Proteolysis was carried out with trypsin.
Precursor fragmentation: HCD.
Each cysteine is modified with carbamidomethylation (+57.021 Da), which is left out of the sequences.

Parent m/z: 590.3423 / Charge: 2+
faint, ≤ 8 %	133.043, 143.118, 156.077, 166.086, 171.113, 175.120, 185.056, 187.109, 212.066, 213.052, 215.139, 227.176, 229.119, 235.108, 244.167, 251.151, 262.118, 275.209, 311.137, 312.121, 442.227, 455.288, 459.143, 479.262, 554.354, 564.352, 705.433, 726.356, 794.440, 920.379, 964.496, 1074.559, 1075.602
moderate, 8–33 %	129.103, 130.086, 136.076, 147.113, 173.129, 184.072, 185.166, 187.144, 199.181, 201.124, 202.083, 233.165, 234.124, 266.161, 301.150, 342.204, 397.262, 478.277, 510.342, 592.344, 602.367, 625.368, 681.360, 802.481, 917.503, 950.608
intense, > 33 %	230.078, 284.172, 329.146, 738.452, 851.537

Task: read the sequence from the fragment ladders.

The uncharged mass of the precursor at m/z 590.3423 (2+) is 1178.670 Da.

y ions read from the C-terminal end; the starting point is water plus a proton (19.018):
y1 147.113: +128.095 = K
y2 284.172: +137.059 = H
y4 510.342: +226.170 = a mass that would fit L/I + L/I
y5 625.368: +115.026 = D
y6 738.452: +113.084 = L/I
y7 851.537: +113.085 = L/I
y8 950.608: +99.071 = V
Gap between the last y ion and the whole peptide (MH+): 229.07 = perhaps D + N (order unknown)

b ions, from the N-terminus, starting at a proton (1.007):
b2 230.078: +229.071 = perhaps D + N (order unknown)
b3 329.146: +99.068 = V
b4 442.227: +113.081 = L/I

Putting the steps together: <229.071>VLLD<226.170>HK. This is not a full sequence. I and L are not distinguished.

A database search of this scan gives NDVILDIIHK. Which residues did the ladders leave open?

229.071: ND, 229.070 by calculation
226.170: II, 226.168 by calculation
Its calculated mass is 1178.666 Da, and the precursor gives 1178.670.

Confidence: 99%
Peak labels:
y1-H2O 129.103
y1-NH3 130.086
y1 147.113
IL-CO internal 199.181
LD-CO internal 201.124
a2 202.083
b2-H2O 212.066
b2-NH3 213.052
IL internal 227.176
LD internal 229.119
b2 230.078
IH internal 251.151
y2-H2O 266.161
y2 284.172
a3 301.150
b3-H2O 311.137
b3-NH3 312.121
b3 329.146
ILD internal 342.204
b4 442.227
ILDI internal 455.288
DIIH internal 479.262
y4 510.342
y5 625.368
y6 738.452
y7 851.537
y8 950.608